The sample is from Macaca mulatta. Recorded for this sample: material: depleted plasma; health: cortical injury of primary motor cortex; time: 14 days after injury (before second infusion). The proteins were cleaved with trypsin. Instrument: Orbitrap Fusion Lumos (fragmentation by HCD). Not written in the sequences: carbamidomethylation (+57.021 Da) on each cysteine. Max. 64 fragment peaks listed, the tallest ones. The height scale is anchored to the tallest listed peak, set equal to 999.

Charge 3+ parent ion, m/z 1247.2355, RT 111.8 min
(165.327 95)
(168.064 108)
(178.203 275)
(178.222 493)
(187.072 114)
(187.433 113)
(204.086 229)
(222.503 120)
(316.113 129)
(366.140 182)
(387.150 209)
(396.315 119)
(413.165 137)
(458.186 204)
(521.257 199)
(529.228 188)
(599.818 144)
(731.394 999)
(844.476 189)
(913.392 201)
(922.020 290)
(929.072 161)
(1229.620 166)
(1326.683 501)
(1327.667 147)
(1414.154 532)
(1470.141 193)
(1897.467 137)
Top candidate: ADEAAAQQQPGADDQGMAHSFTWPENAALPLSESAK (0.90)
Modifications: none; Chemical formula: C159H239N45O58S; Calculated mass: 3738.6856 Da; Bond coverage: 11 of 35; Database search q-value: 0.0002; Protein match: Demidefensin 2 (RTD1A, A0A5F7Z7A6); Taxon: Macaca mulatta; Order not shown by the fragments: A1-D2, P10-W23, E25-A28, P30-L31, S32-K36
Identified fragments:
(165.327 95) "n/a"
(168.064 108) "n/a"
(178.203 275) "n/a"
(178.222 493) "n/a"
(187.072 114) "b2"
(187.433 113) "n/a"
(204.086 229) "n/a"
(222.503 120) "n/a"
(316.113 129) "b3"
(366.140 182) "n/a"
(387.150 209) "b4"
(396.315 119) "n/a"
(413.165 137) "n/a"
(458.186 204) "b5"
(521.257 199) "y5"
(529.228 188) "b6"
(599.818 144) "n/a"
(731.394 999) "y7"
(844.476 189) "y8"
(913.392 201) "b9"
(922.020 290) "n/a"
(929.072 161) "n/a"
(1229.620 166) "y12"
(1326.683 501) "y13"
(1327.667 147) "n/a"
(1414.154 532) "y27 2+"
(1470.141 193) "n/a"
(1897.467 137) "n/a"